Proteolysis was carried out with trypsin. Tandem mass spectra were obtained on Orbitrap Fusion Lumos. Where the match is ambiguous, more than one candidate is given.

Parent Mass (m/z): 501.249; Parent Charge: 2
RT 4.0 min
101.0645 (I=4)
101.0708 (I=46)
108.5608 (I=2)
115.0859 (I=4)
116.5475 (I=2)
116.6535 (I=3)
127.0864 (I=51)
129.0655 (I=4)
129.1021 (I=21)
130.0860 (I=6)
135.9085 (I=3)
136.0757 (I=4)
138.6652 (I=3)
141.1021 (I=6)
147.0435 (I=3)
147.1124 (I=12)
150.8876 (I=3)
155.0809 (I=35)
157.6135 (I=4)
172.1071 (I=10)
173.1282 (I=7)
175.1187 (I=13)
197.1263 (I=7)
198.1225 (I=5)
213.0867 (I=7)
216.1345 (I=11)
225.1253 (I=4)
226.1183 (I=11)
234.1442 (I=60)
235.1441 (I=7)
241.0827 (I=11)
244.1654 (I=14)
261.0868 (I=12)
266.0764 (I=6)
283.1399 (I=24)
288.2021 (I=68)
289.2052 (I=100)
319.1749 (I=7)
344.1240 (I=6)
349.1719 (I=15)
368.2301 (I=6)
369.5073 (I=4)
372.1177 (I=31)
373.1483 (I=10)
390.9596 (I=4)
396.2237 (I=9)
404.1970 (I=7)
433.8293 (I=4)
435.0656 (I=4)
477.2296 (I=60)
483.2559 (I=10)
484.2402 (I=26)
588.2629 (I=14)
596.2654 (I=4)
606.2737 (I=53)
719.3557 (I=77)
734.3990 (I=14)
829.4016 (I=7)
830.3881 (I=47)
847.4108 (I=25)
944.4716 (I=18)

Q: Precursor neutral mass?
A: 1000.483 Da, where the mass equals 2 times (m/z − 1.00728).

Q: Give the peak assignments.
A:
m/z 101.0708: imm(Q)
m/z 127.0864: a2
m/z 129.0655: int GA
m/z 129.1021: y1-H2O
m/z 130.0860: y1-NH3
m/z 147.1124: y1
m/z 155.0809: b2
m/z 198.1225: int PQ-CO
m/z 216.1345: y2-H2O
m/z 226.1183: int PQ
m/z 234.1442: y2
m/z 283.1399: b3
m/z 349.1719: y3
m/z 368.2301: a4
m/z 396.2237: b4
m/z 477.2296: y5
m/z 588.2629: y6-H2O
m/z 606.2737: y6
m/z 719.3557: y7
m/z 829.4016: y8-H2O
m/z 830.3881: y8-NH3
m/z 847.4108: y8
m/z 944.4716: y9

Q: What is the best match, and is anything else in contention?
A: GPQLEGADSK (very high)

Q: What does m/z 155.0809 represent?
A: The peak at m/z 155.0809 is assigned to b2, which represents the first 2 residues (GP), charge 1+.

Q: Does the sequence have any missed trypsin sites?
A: No missed cleavages.